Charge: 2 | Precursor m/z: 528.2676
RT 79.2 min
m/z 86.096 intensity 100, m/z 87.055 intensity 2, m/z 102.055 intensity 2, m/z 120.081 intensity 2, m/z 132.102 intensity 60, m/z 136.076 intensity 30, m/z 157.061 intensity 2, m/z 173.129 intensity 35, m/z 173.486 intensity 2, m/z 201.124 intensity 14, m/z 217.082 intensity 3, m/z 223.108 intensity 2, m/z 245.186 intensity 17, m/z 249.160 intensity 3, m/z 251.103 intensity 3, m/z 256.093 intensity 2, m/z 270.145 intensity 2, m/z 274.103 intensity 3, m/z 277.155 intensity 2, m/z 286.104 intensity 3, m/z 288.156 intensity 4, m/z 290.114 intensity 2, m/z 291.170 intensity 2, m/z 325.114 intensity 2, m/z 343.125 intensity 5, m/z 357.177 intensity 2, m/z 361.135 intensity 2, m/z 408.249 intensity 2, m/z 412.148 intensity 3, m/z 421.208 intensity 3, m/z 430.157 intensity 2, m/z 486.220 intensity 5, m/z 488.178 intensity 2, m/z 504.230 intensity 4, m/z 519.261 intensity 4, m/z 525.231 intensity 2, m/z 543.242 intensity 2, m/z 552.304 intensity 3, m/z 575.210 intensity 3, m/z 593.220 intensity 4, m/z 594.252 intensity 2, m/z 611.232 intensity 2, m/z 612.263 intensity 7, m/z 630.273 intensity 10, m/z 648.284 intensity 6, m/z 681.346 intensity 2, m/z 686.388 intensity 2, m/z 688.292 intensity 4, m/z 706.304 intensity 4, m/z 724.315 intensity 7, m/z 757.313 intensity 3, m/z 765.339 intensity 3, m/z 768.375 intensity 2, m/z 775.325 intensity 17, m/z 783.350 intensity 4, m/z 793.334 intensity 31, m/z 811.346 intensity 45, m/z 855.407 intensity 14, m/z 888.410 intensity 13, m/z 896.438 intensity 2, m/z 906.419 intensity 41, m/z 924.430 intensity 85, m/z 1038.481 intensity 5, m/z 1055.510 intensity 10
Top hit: SLSSEGSYLL, probability 99%
Mods: none
Chemical formula: C46H74N10O18
Intensity explained: 82%
Bond coverage: 7 of 9
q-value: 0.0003
Protein: U5 small nuclear ribonucleoprotein 40 kDa protein (SNRNP40, Q96DI7)
Matched peaks:
m/z 86.096 intensity 100 annotation imm L/I, m/z 87.055 intensity 2 annotation unknown, m/z 102.055 intensity 2 annotation imm E, m/z 120.081 intensity 2 annotation unknown, m/z 132.102 intensity 60 annotation y1, m/z 136.076 intensity 30 annotation imm Y, m/z 157.061 intensity 2 annotation unknown, m/z 173.129 intensity 35 annotation a2, m/z 173.486 intensity 2 annotation unknown, m/z 201.124 intensity 14 annotation b2, m/z 217.082 intensity 3 annotation SE internal, m/z 223.108 intensity 2 annotation SY-CO internal, m/z 245.186 intensity 17 annotation y2, m/z 249.160 intensity 3 annotation YL-CO internal, m/z 251.103 intensity 3 annotation SY internal, m/z 256.093 intensity 2 annotation SEG-H2O internal, m/z 270.145 intensity 2 annotation b3-H2O, m/z 274.103 intensity 3 annotation SEG internal, m/z 277.155 intensity 2 annotation YL internal, m/z 286.104 intensity 3 annotation unknown, m/z 288.156 intensity 4 annotation b3, m/z 290.114 intensity 2 annotation unknown, m/z 291.170 intensity 2 annotation unknown, m/z 325.114 intensity 2 annotation unknown, m/z 343.125 intensity 5 annotation unknown, m/z 357.177 intensity 2 annotation b4-H2O, m/z 361.135 intensity 2 annotation SSEG internal, m/z 408.249 intensity 2 annotation y3, m/z 412.148 intensity 3 annotation unknown, m/z 421.208 intensity 3 annotation GSYL internal, m/z 430.157 intensity 2 annotation unknown, m/z 486.220 intensity 5 annotation b5-H2O, m/z 488.178 intensity 2 annotation unknown, m/z 504.230 intensity 4 annotation b5, m/z 519.261 intensity 4 annotation parent-H2O 2+, m/z 525.231 intensity 2 annotation unknown, m/z 543.242 intensity 2 annotation b6-H2O, m/z 552.304 intensity 3 annotation y5, m/z 575.210 intensity 3 annotation unknown, m/z 593.220 intensity 4 annotation unknown, m/z 594.252 intensity 2 annotation unknown, m/z 611.232 intensity 2 annotation unknown, m/z 612.263 intensity 7 annotation unknown, m/z 630.273 intensity 10 annotation b7-H2O, m/z 648.284 intensity 6 annotation b7, m/z 681.346 intensity 2 annotation y6, m/z 686.388 intensity 2 annotation unknown, m/z 688.292 intensity 4 annotation unknown, m/z 706.304 intensity 4 annotation unknown, m/z 724.315 intensity 7 annotation unknown, m/z 757.313 intensity 3 annotation unknown, m/z 765.339 intensity 3 annotation unknown, m/z 768.375 intensity 2 annotation y7, m/z 775.325 intensity 17 annotation unknown, m/z 783.350 intensity 4 annotation a8, m/z 793.334 intensity 31 annotation b8-H2O, m/z 811.346 intensity 45 annotation b8, m/z 855.407 intensity 14 annotation y8, m/z 888.410 intensity 13 annotation unknown, m/z 896.438 intensity 2 annotation a9, m/z 906.419 intensity 41 annotation b9-H2O, m/z 924.430 intensity 85 annotation b9, m/z 1038.481 intensity 5 annotation unknown, m/z 1055.510 intensity 10 annotation unknown

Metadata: The material is from Homo sapiens. Sample details: run type: fraction series; strain: SK-N-MC expressing HLA-A*02:01; material: cells; health: Ewing sarcoma; treatment: untreated; extract: HLA class I peptides (bb7.2 immunoprecipitation); fraction: 3. Undigested sample; no protease applied. Mass spectrometer: Orbitrap Fusion.